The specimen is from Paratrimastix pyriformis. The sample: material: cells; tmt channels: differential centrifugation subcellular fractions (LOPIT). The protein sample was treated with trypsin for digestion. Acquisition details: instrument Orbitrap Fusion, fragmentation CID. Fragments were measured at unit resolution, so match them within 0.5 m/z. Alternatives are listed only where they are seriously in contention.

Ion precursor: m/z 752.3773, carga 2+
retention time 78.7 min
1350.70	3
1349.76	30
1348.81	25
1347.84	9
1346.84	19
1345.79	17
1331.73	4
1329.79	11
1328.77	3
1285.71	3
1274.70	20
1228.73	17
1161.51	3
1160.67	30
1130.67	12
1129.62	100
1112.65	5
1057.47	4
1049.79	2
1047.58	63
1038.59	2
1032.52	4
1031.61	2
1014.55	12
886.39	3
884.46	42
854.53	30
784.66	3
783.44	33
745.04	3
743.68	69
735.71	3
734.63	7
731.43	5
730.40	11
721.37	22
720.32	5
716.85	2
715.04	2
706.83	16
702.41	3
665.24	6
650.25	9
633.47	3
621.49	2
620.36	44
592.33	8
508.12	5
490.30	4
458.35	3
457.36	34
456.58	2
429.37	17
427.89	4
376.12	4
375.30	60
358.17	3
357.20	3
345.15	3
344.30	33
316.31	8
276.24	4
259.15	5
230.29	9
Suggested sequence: (tmt)-NLYYAC(cam)DVTR
Certainty: very strong, 99%
Other possibilities: none
Monoisotopic mass: 1502.7391 Da
Mass error: +0.7 ppm
Explained intensity: 74%
Backbone bonds with an ion: 9 of 9
From protein: Uncharacterized protein (PAPYR_6373, A0ABQ8UFF5)
Position in protein: 164-173
Observed mass: 1502.740 Da
Peptide ends: one end was not made by the enzyme
Order taken from the database: none
Peaks accounted for:
276.24: y2
375.30: y3
490.30: y4
650.25: y5
721.37: y6
884.46: y7
1047.58: y8
1160.67: y9
344.30: b1
457.36: b2
620.36: b3
783.44: b4
854.53: b5
1014.55: b6
1129.62: b7
1228.73: b8
1329.79: b9
259.15: y2-NH3
357.20: y3-H2O
358.17: y3-NH3
1112.65: b7-NH3
316.31: a1
429.37: a2
592.33: a3
743.68: precursor-H2O++
376.12: y3 M+1
458.35: b2 M+1
621.49: b3 M+1
1130.67: b7 M+1
1161.51: y9 M+1